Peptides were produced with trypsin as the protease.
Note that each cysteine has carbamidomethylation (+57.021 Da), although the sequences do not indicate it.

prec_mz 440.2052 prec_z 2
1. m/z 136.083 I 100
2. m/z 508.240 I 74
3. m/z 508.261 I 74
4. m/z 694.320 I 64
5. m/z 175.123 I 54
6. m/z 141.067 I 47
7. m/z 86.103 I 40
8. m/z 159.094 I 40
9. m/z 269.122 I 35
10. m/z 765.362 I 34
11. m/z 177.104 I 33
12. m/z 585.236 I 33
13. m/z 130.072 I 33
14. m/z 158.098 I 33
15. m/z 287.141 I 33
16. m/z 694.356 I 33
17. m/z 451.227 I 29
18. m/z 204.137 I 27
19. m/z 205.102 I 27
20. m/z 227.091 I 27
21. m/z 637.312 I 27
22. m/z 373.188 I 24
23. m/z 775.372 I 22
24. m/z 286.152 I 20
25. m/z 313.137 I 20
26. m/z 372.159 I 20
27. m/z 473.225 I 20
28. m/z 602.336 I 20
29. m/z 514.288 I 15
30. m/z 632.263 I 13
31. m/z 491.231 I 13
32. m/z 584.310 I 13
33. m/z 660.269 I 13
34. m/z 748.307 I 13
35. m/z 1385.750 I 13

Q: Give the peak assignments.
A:
508.261 y4+
694.320 y5+
159.094 immonium W
765.362 y6+
451.227 y3+
286.152 y2-H2O+
372.159 b3+
491.231 y4-NH3+

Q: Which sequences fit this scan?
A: {"NAWGFER": 0.98}

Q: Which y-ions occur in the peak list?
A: y3, y4, y5 and y6.